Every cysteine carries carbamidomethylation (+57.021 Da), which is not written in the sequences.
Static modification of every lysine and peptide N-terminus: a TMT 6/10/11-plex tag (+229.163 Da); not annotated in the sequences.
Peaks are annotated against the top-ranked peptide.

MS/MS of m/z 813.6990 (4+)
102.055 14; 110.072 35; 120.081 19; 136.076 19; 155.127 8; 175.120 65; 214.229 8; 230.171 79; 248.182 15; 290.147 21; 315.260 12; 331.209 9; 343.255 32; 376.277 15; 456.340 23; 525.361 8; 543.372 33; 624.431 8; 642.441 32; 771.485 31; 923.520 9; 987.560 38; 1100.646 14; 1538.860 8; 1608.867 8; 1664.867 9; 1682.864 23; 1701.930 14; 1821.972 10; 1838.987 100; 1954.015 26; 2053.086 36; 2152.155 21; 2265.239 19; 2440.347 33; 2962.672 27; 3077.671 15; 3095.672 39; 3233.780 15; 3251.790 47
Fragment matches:
| m/z | ion |
|---|---|
| 1838.987 | y10 |
| 230.171 | whole tag |
| 175.120 | y1 |
| 3251.790 | precursor |
| 987.560 | b7 |
| 2053.086 | y12 |
| 110.072 | immonium H |
| 543.372 | b3 |
| 343.255 | b1 |
| 642.441 | b4 |
| 771.485 | b5 |
| 2962.672 | b19 |
| 1954.015 | y11 |
| 456.340 | b2 |
| 290.147 | y2 |
| 2152.155 | y13 |
| 2265.239 | y14 |
| 120.081 | immonium F |
| 136.076 | immonium Y |
| 3077.671 | b20 |
| 1100.646 | b8 |
| 1701.930 | y9 |
| 102.055 | immonium E |
| 315.260 | a1 |
| 1821.972 | y10-NH3 |
| 923.520 | y5 |
| 525.361 | b3-H2O |
| 624.431 | b4-H2O |
| 1538.860 | y8 |
Sequences that fit: {"LISVETDIVVDHYKEEKFEDR": 0.99}
Formula: C138[13C]12H238N31[15N]3O45
Error: -0.8 ppm
Matched intensity: 82%
Source protein: Heat shock protein 75 kDa, mitochondrial (TRAP1, Q12931)
Location: 547-567
Taxon: Homo sapiens
Observed mass: 3250.767 Da
Order not shown by the fragments: T6-D7, K14-E16, K17-E19

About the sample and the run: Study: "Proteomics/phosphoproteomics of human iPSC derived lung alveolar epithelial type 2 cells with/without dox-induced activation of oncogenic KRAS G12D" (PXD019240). Sample: Homo sapiens. Sample conditions: strain: iPSC line with NKX2-1 GFP and SFTPC tdTomato reporters; material: iPSC-derived alveolar epithelial type 2 cells; genotype: doxycycline-inducible KRAS G12D in AAVS1; extract: whole proteome; tmt mix: doxycycline vs vehicle. Digest: trypsin. Note that the instrument was Q Exactive HF-X. Multiply charged fragments may be listed at their singly charged m/z, since the data were charge-deconvoluted.